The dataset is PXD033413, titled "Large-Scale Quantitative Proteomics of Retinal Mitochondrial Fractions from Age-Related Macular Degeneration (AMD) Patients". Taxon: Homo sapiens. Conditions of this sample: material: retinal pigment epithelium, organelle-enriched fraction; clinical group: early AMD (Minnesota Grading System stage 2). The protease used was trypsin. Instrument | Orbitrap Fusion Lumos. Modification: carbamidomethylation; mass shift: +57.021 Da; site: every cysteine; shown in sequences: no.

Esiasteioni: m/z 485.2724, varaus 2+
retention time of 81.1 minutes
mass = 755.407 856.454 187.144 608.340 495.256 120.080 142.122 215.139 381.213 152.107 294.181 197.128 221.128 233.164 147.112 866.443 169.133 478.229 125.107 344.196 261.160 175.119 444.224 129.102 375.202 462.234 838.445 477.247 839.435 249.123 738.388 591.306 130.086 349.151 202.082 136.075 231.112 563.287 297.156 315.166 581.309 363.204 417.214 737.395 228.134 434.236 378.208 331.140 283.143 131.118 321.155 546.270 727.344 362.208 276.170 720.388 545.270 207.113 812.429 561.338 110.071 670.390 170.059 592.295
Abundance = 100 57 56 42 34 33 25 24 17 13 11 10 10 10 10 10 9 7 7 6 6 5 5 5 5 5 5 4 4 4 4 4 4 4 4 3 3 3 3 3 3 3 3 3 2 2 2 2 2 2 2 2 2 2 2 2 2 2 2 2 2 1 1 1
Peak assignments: y1+ 147.11 | y2+ 294.18 | y3+ 381.21 | y4+ 495.26 | y5+ 608.34 | y6+ 755.41 | y6++ 378.21 | y7+ 856.45 | b2+ 215.14 | b3+ 362.21 | y1-H2O+ 129.10 | y1-NH3+ 130.09 | y2-H2O+ 276.17 | y3-H2O+ 363.20 | y4-H2O+ 477.25 | y4-NH3+ 478.23 | y6-H2O+ 737.40 | y6-NH3+ 738.39 | y7-H2O+ 838.45 | y7-NH3+ 839.44 | b2-H2O+ 197.13 | b3-H2O+ 344.20 | a2+ 187.14 | internal-NS 202.08 | internal-TF-CO 221.13 | internal-LN 228.13 | internal-TF-H2O 231.11 | internal-FL-CO 233.16 | internal-TF 249.12 | internal-FL 261.16 | internal-LNS-H2O 297.16 | internal-LNS 315.17 | internal-NSF-H2O 331.14 | internal-NSF 349.15 | internal-FLN 375.20 | internal-FLNS 462.23 | imm F 120.08
Assignment: LTFLNSFK, probability 0.99
Elemental formula: C47H72N10O12
Monoisotopic mass: 968.5331 Da
Mass error: -3.0 ppm
Share of listed intensity explained: 81%
Cleavages seen: 7 of 7
Precursor neutral mass: 968.530 Da